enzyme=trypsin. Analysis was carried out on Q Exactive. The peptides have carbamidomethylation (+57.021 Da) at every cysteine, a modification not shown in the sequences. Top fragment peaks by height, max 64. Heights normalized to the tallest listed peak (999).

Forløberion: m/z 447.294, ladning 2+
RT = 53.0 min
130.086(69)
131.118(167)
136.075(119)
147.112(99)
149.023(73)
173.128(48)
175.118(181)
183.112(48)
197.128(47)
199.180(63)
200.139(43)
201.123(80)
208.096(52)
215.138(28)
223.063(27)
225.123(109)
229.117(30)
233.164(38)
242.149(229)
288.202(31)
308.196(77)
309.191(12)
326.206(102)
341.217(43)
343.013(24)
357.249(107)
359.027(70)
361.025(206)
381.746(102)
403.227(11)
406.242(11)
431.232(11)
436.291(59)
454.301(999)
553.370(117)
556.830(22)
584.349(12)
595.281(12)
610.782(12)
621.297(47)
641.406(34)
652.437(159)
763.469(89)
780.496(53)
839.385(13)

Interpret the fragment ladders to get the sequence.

Charge 2+ and m/z 447.294 put the neutral mass of the precursor at 892.573 Da.

y ladder as read from the C-terminus, with water plus a proton (19.018) as the base:
y1 147.112: +128.094 = K
y3 357.249: +210.137 = a gap, perhaps L/I + P
y4 454.301: +97.052 = P
y5 553.370: +99.069 = V
y6 652.437: +99.067 = V
y7 780.496: +128.059 = Q
Subtracting the last y ion from MH+: 113.08 = L/I

b series, reading in from the N-terminus, initial value a proton (1.007):
b2 242.149: +241.142 = a gap, perhaps L/I + Q
b3 341.217: +99.068 = V

From these steps alone: LQVVP(210.137 Da)K. Read L as L or I.

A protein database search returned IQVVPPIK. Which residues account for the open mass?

PI accounts for the 210.137 gap (calc. 210.137).
Its calculated mass is 892.575 Da, and the precursor gives 892.573.

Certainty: secure
Peaks accounted for: y1-NH3 at 130.086, y1 at 147.112, int VP at 197.128, b2-NH3 at 225.123, b2 at 242.149, int PPI at 308.196, b3 at 341.217, y3 at 357.249, y4-H2O at 436.291, y4 at 454.301, y5 at 553.370, y6 at 652.437, y7-NH3 at 763.469, y7 at 780.496